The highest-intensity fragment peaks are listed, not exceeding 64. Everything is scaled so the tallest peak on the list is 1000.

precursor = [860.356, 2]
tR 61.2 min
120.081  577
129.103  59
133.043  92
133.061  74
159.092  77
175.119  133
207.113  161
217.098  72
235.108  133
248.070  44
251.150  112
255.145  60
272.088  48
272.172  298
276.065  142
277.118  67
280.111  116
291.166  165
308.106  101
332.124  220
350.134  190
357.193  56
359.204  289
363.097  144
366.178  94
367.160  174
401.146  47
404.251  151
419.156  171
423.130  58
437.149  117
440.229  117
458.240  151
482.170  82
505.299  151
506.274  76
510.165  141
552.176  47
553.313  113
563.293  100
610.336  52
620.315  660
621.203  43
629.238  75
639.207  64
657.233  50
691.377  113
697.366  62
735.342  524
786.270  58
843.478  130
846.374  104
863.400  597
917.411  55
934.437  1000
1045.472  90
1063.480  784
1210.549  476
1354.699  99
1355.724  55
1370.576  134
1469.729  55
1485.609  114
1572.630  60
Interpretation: FSDC[Carbamidomethyl]FEAQDGGFSPR
Posterior probability: 0.99
Formula: C74H102N20O26S
Monoisotopic mass: 1718.6995 Da
Matched intensity: 77%
Backbone bonds with an ion: 14 of 14
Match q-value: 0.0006
Assigned peaks:
120.081  577 (immonium F)
129.103  59 (n/a)
133.043  92 (immonium C(cam))
133.061  74 (n/a)
159.092  77 (n/a)
175.119  133 (y1+)
207.113  161 (a2+)
217.098  72 (b2-H2O+)
235.108  133 (b2+)
248.070  44 (DC[Carbamidomethyl]-CO internal)
251.150  112 (n/a)
255.145  60 (y2-NH3+)
272.088  48 (n/a)
272.172  298 (y2+)
276.065  142 (DC[Carbamidomethyl] internal)
277.118  67 (FE internal)
280.111  116 (C[Carbamidomethyl]F-CO internal)
291.166  165 (n/a)
308.106  101 (C[Carbamidomethyl]F internal)
332.124  220 (b3-H2O+)
350.134  190 (b3+)
357.193  56 (n/a)
359.204  289 (y3+)
363.097  144 (SDC[Carbamidomethyl] internal)
366.178  94 (n/a)
367.160  174 (n/a)
401.146  47 (n/a)
404.251  151 (n/a)
419.156  171 (n/a)
423.130  58 (DC[Carbamidomethyl]F internal)
437.149  117 (C[Carbamidomethyl]FE internal)
440.229  117 (n/a)
458.240  151 (n/a)
482.170  82 (a4+)
505.299  151 (n/a)
506.274  76 (y4+)
510.165  141 (b4+)
552.176  47 (DC[Carbamidomethyl]FE internal)
553.313  113 (n/a)
563.293  100 (y5+)
610.336  52 (n/a)
620.315  660 (y6+)
621.203  43 (n/a)
629.238  75 (a5+)
639.207  64 (n/a)
657.233  50 (b5+)
691.377  113 (n/a)
697.366  62 (n/a)
735.342  524 (y7+)
786.270  58 (b6+)
843.478  130 (n/a)
846.374  104 (y8-NH3+)
863.400  597 (y8+)
917.411  55 (y9-NH3+)
934.437  1000 (y9+)
1045.472  90 (y10-H2O+)
1063.480  784 (y10+)
1210.549  476 (y11+)
1354.699  99 (n/a)
1355.724  55 (n/a)
1370.576  134 (y12+)
1469.729  55 (n/a)
1485.609  114 (y13+)
1572.630  60 (y14+)

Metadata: Sample organism: Methylocystis hydrogenophila. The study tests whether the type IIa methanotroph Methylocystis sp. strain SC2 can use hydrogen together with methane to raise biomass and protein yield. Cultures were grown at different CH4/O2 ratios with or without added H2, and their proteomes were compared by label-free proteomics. Sample details: strain: SC2; material: cells. The digest was prepared with trypsin. Mass spectrometer used: Q Exactive.